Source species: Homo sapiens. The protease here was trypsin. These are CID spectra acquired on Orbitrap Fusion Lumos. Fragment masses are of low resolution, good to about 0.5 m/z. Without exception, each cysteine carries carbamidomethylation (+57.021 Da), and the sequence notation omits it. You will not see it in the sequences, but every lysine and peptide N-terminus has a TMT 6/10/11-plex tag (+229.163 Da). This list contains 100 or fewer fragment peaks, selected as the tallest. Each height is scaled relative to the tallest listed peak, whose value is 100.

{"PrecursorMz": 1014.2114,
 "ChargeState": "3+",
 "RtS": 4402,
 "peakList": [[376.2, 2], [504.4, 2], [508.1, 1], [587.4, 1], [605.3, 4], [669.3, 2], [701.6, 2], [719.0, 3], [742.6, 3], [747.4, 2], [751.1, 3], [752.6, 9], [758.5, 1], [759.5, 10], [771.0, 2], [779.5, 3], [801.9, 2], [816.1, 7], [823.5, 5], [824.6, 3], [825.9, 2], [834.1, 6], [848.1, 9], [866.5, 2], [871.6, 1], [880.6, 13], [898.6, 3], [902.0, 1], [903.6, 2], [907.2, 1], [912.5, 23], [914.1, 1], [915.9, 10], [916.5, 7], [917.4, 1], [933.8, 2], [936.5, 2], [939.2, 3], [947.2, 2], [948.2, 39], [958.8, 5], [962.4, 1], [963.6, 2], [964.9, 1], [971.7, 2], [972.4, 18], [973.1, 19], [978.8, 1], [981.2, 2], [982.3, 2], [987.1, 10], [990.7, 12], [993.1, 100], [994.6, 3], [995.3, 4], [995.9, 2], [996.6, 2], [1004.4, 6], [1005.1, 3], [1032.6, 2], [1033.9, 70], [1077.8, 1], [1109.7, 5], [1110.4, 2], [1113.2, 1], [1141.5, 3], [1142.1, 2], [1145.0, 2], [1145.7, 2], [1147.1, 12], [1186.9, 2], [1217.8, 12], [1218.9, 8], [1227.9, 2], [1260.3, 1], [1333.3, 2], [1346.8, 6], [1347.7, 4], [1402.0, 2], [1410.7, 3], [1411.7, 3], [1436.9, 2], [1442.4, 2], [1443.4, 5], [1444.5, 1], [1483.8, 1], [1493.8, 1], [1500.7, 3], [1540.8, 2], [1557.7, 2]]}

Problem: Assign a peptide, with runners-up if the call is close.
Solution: KGDTFSCM[+15.9949]VGHEALPLAFTQK
Certainty: 99%

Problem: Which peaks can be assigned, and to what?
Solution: 504.4 y_2 | 605.3 y_3 | 701.6 b_8²⁺ | 751.1 b_9²⁺ | 752.6 y_4 | 759.5 b_3 | 779.5 b_10²⁺ | 823.5 y_5 | 824.6 y_5+i | 848.1 b_11²⁺ | 912.5 b_12²⁺ | 948.2 b_13²⁺ | 990.7 b_5-NH3 | 1033.9 y_7 | 1109.7 b_16²⁺ | 1217.8 y_9 | 1346.8 y_10 | 1347.7 y_10+i | 1500.7 b_9 | 1557.7 b_10

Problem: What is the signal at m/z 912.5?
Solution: The annotation at m/z 912.5 is b_12²⁺, which stands for the first 12 residues (KGDTFSCMVGHE), charge 2+.

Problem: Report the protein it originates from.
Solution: Immunoglobulin heavy constant alpha 1 (IGHA1, P01876), residues 307 to 327.